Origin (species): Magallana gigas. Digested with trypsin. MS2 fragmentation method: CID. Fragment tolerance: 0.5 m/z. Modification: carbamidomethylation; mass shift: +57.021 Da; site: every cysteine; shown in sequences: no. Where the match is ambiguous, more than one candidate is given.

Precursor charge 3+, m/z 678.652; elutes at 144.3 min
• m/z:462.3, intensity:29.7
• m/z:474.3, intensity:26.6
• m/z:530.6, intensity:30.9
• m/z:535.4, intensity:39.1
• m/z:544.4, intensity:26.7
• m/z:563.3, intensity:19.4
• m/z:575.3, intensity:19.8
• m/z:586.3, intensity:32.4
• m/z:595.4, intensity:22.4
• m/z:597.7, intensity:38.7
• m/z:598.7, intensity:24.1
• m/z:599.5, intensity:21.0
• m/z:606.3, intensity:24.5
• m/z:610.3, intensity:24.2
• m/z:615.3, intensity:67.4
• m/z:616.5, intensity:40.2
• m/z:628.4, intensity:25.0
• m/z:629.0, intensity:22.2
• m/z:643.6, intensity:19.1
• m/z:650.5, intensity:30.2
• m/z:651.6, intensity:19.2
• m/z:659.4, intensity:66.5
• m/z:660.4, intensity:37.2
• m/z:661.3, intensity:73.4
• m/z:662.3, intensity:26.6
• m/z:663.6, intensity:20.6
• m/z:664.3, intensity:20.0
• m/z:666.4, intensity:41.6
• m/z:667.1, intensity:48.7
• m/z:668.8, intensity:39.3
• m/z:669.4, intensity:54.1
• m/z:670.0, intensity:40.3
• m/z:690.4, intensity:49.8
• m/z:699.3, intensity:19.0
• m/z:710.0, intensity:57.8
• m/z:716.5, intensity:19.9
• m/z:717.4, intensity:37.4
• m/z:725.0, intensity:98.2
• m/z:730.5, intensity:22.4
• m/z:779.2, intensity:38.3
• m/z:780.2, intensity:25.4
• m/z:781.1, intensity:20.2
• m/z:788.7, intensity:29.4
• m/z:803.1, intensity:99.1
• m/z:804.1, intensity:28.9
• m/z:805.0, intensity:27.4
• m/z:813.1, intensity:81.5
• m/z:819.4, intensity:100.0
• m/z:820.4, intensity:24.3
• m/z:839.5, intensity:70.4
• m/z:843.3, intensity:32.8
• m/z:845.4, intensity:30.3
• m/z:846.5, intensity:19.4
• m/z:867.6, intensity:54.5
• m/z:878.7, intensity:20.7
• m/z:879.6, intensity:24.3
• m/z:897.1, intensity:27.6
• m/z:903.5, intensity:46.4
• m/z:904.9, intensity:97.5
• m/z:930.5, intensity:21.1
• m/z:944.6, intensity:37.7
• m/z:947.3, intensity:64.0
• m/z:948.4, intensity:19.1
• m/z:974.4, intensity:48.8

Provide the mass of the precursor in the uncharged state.
2032.934 Da, calculated as (m/z − 1.00728) × 3.

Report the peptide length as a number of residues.
Number of residues: 17.

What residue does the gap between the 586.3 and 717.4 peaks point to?
Gap: 131.1 | Match: methionine (M) | Residue mass: 131.0

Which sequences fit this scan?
{"DLQTQMQELQEDLDAEK": "high, 99%"}

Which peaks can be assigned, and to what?
462.3: y4; 474.3: y8++; 530.6: y9++; 544.4: b9++; 575.3: y5; 586.3: b5; 595.4: y10++; 659.4: y11++; 690.4: y6; 699.3: b6-H2O; 717.4: b6; 725.0: y12++; 730.5: b12++; 788.7: y13++; 819.4: y7; 820.4: y7 isotope; 839.5: y14++; 845.4: b7; 846.5: b7 isotope; 903.5: y15++; 944.6: b16++; 947.3: y8; 948.4: y8 isotope; 974.4: b8

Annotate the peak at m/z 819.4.
The identity of the m/z 819.4 peak is y7: the last 7 residues (EDLDAEK), charge 1+.

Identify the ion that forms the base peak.
m/z 819.4 is identified as y7, representing the last 7 residues (EDLDAEK), charge 1+.

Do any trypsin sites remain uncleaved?
Zero.